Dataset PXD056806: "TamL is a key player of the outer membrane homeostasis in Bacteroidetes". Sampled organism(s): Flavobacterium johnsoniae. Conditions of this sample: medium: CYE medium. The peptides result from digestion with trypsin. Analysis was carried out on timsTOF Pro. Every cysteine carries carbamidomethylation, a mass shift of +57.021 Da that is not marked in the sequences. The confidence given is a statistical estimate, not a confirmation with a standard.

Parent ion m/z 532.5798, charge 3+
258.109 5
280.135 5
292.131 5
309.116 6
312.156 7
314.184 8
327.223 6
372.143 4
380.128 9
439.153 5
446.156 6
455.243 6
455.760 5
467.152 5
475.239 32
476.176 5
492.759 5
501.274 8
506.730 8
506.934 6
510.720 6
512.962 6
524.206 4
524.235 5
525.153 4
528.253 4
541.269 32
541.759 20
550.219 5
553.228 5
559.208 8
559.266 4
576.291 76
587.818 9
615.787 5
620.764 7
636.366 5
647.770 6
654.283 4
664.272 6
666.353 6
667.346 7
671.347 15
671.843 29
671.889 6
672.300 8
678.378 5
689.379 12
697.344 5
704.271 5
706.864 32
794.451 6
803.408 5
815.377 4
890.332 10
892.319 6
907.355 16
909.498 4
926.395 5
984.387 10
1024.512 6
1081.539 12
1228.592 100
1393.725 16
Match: AYNNSGGENITWNR
Confidence in the match: 0.90
Also possible: n/a
Mods: none | Monoisotopic mass: 1594.7124 Da | Precursor error: +3.2 ppm | Bonds covered: 6 of 13 | From protein: SusC-like TonB-dependent receptor (Fjoh_0403, A5FMY7) | Species: Flavobacterium johnsoniae | Measured neutral mass: 1594.718 Da | Residues the ladder does not order: A1-S5, W12-R14
Assignments:
258.109 5 ?
280.135 5 y4-NH3++
292.131 5 ?
309.116 6 ?
312.156 7 ?
314.184 8 ?
327.223 6 ?
372.143 4 ?
380.128 9 ?
439.153 5 ?
446.156 6 ?
455.243 6 ?
455.760 5 ?
467.152 5 ?
475.239 32 y3
476.176 5 ?
492.759 5 ?
501.274 8 ?
506.730 8 ?
506.934 6 ?
510.720 6 ?
512.962 6 ?
524.206 4 ?
524.235 5 ?
525.153 4 ?
528.253 4 ?
541.269 32 ?
541.759 20 ?
550.219 5 b5
553.228 5 ?
559.208 8 ?
559.266 4 y4-NH3
576.291 76 y4
587.818 9 ?
615.787 5 y11-NH3++
620.764 7 ?
636.366 5 ?
647.770 6 ?
654.283 4 ?
664.272 6 b7
666.353 6 ?
667.346 7 ?
671.347 15 ?
671.843 29 ?
671.889 6 ?
672.300 8 y12-H2O++
678.378 5 ?
689.379 12 y5
697.344 5 ?
704.271 5 ?
706.864 32 ?
794.451 6 ?
803.408 5 y6
815.377 4 ?
890.332 10 b9-NH3
892.319 6 ?
907.355 16 b9
909.498 4 ?
926.395 5 ?
984.387 10 ?
1024.512 6 ?
1081.539 12 ?
1228.592 100 ?
1393.725 16 ?